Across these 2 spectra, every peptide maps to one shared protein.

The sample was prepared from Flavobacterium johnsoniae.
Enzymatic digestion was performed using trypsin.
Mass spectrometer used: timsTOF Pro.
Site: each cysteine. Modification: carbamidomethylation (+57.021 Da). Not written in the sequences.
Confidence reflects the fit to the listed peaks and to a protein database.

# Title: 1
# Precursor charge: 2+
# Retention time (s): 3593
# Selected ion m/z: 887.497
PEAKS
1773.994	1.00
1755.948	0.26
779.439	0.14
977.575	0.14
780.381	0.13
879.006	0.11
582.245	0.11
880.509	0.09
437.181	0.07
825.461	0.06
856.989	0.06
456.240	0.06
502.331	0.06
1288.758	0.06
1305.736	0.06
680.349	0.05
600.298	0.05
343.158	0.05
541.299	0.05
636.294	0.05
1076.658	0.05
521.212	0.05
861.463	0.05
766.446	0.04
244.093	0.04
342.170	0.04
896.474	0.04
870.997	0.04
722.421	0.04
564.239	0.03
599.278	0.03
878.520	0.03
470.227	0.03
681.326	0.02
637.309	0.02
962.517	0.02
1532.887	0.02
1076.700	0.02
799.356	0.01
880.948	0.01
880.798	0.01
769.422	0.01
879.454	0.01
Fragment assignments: {"int(NEV)": 343.158, "b4": 470.227, "y4": 502.331, "b5-NH3": 582.245, "b5": 599.278, "b6-H2O": 680.349, "b6-NH3": 681.326, "y6": 722.421, "y14 2+": 766.446, "y7": 779.439, "b7-NH3": 780.381, "y8": 878.520, "b8-NH3": 879.454, "b8": 896.474, "y9": 977.575, "y10": 1076.658, "parent": 1773.994}
Top hit: QNLNEVVVVGYGVQKK (99%)

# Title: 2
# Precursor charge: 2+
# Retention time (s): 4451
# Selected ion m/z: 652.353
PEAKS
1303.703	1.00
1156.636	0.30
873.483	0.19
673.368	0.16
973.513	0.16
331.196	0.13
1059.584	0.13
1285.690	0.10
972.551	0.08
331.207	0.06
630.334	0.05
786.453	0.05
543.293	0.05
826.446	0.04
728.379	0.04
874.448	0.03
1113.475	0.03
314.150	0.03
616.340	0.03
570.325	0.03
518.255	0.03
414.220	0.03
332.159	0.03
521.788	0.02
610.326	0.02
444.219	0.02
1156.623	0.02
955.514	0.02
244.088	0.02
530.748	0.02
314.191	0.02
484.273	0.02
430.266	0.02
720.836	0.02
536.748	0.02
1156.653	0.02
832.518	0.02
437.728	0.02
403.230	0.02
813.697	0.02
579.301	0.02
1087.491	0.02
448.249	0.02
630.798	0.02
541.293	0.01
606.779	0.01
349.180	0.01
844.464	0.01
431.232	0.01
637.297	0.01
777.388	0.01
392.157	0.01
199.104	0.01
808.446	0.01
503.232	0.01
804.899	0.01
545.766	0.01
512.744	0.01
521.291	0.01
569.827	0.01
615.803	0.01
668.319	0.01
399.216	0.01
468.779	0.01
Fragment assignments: {"b3-H2O": 314.150, "y3": 331.196, "b3": 332.159, "y4": 430.266, "b4": 431.232, "int(PSVSL)": 484.273, "b5": 518.255, "y10-H2O 2+": 521.291, "y10-NH3 2+": 521.788, "y5": 616.340, "y6": 673.368, "y7": 786.453, "y8": 873.483, "b8": 874.448, "b9-H2O": 955.514, "y9": 972.551, "b9": 973.513, "y10": 1059.584, "y11": 1156.636, "parent": 1303.703}
Top hit: FPSVSLGWVPSK (99%)

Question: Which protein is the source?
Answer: TonB-linked outer membrane protein, SusC/RagA family (SAMN05444388_101374, A0A1M5GE35).

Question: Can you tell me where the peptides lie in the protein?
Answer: QNLNEVVVVGYGVQKK (100-115), FPSVSLGWVPSK (627-638).

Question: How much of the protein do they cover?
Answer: Sequence coverage: 28/1049 residues, 3%.